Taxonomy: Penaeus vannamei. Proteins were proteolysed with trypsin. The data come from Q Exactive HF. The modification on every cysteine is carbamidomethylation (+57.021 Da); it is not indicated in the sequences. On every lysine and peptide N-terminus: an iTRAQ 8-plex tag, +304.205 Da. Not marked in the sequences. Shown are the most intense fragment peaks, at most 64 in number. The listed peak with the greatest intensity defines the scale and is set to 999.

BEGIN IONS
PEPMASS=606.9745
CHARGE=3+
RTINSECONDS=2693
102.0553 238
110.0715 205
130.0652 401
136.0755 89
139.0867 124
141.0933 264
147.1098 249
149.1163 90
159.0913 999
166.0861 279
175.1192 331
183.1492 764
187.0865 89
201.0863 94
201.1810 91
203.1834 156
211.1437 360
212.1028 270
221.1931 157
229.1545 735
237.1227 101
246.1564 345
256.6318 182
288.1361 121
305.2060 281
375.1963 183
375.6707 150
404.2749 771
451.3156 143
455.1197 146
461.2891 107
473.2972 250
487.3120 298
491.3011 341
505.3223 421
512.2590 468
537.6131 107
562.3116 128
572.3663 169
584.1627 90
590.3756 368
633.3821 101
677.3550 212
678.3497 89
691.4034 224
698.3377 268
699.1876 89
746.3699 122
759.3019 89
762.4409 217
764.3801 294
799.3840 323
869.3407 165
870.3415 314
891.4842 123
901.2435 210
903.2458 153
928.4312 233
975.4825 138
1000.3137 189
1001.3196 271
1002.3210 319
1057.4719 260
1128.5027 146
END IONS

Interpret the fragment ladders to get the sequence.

The neutral mass of the precursor (m/z 606.9745, 3+) is 1817.902 Da.

y ladder from the C-terminus, baseline water + proton = 19.018:
y1 175.1192: +156.1014 = R
y2 246.1564: +71.0372 = A
y3 375.1963: +129.0399 = E
y4 512.2590: +137.0627 = H
y5 698.3377: +186.0787 = W
y6 799.3840: +101.0463 = T
y7 928.4312: +129.0472 = E
y8 1057.4719: +129.0407 = E
y9 1128.5027: +71.0308 = A
Delta (MH+ - last y): 690.41 = a gap that this step does not resolve

b ions, from the N-terminus, starting at a proton (1.007):
b1 404.2749: +403.2676 = V with the terminal +304.21
b2 505.3223: +101.0474 = T
b3 691.4034: +186.0811 = W
b4 762.4409: +71.0375 = A
b5 891.4842: +129.0433 = E

The sequence assigned to this spectrum is VTWAEETWHEAR, and its computed mass is 1817.900 Da.

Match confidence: 99%
Peak identities: 159.0913 W immonium | 404.2749 b1 | 512.2590 y4 | 505.3223 b2 | 246.1564 y2 | 175.1192 y1 | 799.3840 y6 | 487.3120 b2-H2O | 698.3377 y5 | 1057.4719 y8 | 102.0553 E immonium | 928.4312 y7 | 691.4034 b3 | 762.4409 b4 | 110.0715 H immonium | 375.1963 y3 | 256.6318 y4^2 | 1128.5027 y9 | 891.4842 b5